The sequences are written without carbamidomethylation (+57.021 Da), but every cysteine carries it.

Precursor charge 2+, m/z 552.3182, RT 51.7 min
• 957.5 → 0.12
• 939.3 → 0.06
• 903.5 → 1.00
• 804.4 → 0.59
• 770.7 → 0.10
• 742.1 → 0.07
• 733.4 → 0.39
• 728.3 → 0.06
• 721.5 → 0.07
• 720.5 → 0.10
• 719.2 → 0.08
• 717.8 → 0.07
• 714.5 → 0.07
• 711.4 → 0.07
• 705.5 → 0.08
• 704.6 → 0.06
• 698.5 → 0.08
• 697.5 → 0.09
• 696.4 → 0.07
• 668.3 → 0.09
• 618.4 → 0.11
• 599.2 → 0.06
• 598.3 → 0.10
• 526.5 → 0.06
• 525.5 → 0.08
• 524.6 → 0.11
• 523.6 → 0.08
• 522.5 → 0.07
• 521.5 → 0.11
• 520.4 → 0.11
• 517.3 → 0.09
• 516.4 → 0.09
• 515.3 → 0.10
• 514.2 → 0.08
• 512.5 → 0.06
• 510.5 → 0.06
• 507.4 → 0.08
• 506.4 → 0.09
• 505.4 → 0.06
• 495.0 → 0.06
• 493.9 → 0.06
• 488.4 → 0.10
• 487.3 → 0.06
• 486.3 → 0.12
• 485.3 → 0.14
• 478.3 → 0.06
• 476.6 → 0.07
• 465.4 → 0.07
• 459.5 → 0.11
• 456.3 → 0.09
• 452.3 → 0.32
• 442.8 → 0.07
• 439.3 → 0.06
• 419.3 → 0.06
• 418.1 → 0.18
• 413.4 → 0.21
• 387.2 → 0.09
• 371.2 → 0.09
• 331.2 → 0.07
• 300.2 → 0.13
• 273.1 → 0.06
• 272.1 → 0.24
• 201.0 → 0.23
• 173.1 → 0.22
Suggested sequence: SIVADSLSAIK
Est. probability: 0.98
Formula: C48H86N12O17
Matched intensity: 46%
Backbone bonds with an ion: 6 of 10
Cleavage: one end was not made by the enzyme
Order not fixed by the main ion series: S1-I2, S6-S8, A9-I10
Annotation:
• 957.5 → 0.12 <b10>
• 939.3 → 0.06 <none>
• 903.5 → 1.00 <y9>
• 804.4 → 0.59 <y8>
• 770.7 → 0.10 <none>
• 742.1 → 0.07 <none>
• 733.4 → 0.39 <y7>
• 728.3 → 0.06 <none>
• 721.5 → 0.07 <none>
• 720.5 → 0.10 <none>
• 719.2 → 0.08 <none>
• 717.8 → 0.07 <none>
• 714.5 → 0.07 <none>
• 711.4 → 0.07 <none>
• 705.5 → 0.08 <none>
• 704.6 → 0.06 <none>
• 698.5 → 0.08 <none>
• 697.5 → 0.09 <none>
• 696.4 → 0.07 <none>
• 668.3 → 0.09 <b7-H2O>
• 618.4 → 0.11 <y6>
• 599.2 → 0.06 <none>
• 598.3 → 0.10 <none>
• 526.5 → 0.06 <none>
• 525.5 → 0.08 <none>
• 524.6 → 0.11 <none>
• 523.6 → 0.08 <none>
• 522.5 → 0.07 <none>
• 521.5 → 0.11 <none>
• 520.4 → 0.11 <none>
• 517.3 → 0.09 <none>
• 516.4 → 0.09 <none>
• 515.3 → 0.10 <none>
• 514.2 → 0.08 <y5-NH3>
• 512.5 → 0.06 <none>
• 510.5 → 0.06 <none>
• 507.4 → 0.08 <none>
• 506.4 → 0.09 <none>
• 505.4 → 0.06 <none>
• 495.0 → 0.06 <none>
• 493.9 → 0.06 <none>
• 488.4 → 0.10 <none>
• 487.3 → 0.06 <none>
• 486.3 → 0.12 <none>
• 485.3 → 0.14 <none>
• 478.3 → 0.06 <none>
• 476.6 → 0.07 <none>
• 465.4 → 0.07 <none>
• 459.5 → 0.11 <none>
• 456.3 → 0.09 <none>
• 452.3 → 0.32 <y9++>
• 442.8 → 0.07 <none>
• 439.3 → 0.06 <none>
• 419.3 → 0.06 <none>
• 418.1 → 0.18 <none>
• 413.4 → 0.21 <none>
• 387.2 → 0.09 <none>
• 371.2 → 0.09 <b4>
• 331.2 → 0.07 <y3>
• 300.2 → 0.13 <b3>
• 273.1 → 0.06 <none>
• 272.1 → 0.24 <a3>
• 201.0 → 0.23 <b2>
• 173.1 → 0.22 <a2>

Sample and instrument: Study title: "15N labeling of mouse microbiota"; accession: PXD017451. Sample details: organism: Mus musculus gut microbiota; material: stool; treatment: 15N-labelled diet; mixture: labelled sample plus unlabelled day 0 reference. The digesting enzyme was trypsin. Note that the data were acquired on LTQ Orbitrap Elite with CID fragmentation. Fragment m/z values are accurate only to about 0.5.